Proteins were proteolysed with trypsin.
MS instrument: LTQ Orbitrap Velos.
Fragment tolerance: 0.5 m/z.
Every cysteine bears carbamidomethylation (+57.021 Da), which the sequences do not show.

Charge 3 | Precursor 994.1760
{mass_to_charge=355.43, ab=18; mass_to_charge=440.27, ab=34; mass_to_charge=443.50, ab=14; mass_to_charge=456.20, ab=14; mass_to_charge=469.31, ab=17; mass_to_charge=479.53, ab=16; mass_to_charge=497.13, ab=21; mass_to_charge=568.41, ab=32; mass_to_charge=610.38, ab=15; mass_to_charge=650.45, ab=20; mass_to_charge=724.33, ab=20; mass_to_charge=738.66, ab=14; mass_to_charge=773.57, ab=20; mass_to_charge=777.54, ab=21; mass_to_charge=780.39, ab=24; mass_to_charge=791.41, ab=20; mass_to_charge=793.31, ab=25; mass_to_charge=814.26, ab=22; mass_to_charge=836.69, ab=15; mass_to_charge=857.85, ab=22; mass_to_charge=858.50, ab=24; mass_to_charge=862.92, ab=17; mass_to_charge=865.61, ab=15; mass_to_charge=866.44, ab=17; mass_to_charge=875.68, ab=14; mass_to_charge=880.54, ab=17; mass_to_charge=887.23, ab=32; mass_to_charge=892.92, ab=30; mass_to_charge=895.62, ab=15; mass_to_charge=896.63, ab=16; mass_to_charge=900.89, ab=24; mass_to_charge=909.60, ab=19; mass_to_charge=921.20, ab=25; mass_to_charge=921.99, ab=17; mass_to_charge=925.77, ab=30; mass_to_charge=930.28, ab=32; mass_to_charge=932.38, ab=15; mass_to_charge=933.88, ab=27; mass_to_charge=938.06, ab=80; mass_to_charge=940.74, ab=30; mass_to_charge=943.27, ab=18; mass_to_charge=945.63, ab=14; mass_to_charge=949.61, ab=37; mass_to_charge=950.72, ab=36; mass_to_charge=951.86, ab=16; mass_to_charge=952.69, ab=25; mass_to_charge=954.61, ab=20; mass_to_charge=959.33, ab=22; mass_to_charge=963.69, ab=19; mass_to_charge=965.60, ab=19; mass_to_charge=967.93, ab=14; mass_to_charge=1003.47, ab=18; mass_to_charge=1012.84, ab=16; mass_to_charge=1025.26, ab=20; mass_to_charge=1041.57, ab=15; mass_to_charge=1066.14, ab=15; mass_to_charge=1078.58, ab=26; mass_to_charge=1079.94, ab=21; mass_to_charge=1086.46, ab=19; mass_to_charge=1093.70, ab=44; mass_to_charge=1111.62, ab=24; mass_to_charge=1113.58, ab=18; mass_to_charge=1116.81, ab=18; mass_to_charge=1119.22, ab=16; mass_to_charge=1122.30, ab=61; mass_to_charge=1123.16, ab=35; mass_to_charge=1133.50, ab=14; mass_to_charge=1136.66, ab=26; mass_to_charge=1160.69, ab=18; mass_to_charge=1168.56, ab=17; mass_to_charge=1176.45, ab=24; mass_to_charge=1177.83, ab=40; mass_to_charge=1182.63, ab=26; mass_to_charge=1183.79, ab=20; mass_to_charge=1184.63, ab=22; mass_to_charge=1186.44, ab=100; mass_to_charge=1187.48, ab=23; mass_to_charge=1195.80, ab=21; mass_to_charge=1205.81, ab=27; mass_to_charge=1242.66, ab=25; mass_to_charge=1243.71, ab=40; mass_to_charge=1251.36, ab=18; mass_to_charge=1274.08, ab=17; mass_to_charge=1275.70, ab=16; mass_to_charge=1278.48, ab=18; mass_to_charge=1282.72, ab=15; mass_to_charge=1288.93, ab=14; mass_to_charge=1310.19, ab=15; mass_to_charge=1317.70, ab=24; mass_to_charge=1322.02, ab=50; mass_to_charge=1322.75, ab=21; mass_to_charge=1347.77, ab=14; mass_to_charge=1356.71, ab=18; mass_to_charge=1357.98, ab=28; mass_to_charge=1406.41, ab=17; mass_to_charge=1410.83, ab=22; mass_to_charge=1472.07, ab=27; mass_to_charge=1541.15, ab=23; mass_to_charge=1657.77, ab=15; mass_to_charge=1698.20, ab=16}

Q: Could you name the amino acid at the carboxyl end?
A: Arginine, written R.

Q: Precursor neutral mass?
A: 2979.506 Da, obtained as 3 × (m/z − 1.00728).

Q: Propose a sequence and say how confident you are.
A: GLPASALQGDLLFLLDSSASVSHYEFSR, 99%

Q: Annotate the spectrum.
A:
479.53,b6-18
610.38,b7
738.66,b8
777.54,b9-18
793.31,y14^2+
925.77,y7
1093.70,y19^2+
1111.62,y9
1122.30,y20^2+
1136.66,b12
1182.63,y10
1183.79,y10 isotope
1186.44,y21^2+
1242.66,y22^2+
1322.02,y24^2+
1356.71,y12

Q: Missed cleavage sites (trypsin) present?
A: The peptide contains none.

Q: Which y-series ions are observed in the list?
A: y7, y9, y10, y12, y14, y19, y20, y21, y22 and y24.

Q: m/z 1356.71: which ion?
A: Peak m/z 1356.71 -> y12: the last 12 residues (SSASVSHYEFSR), charge 1+.

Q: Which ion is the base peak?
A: Identity of m/z 1186.44: y21^2+ - the last 21 residues (QGDLLFLLDSSASVSHYEFSR), charge 2+.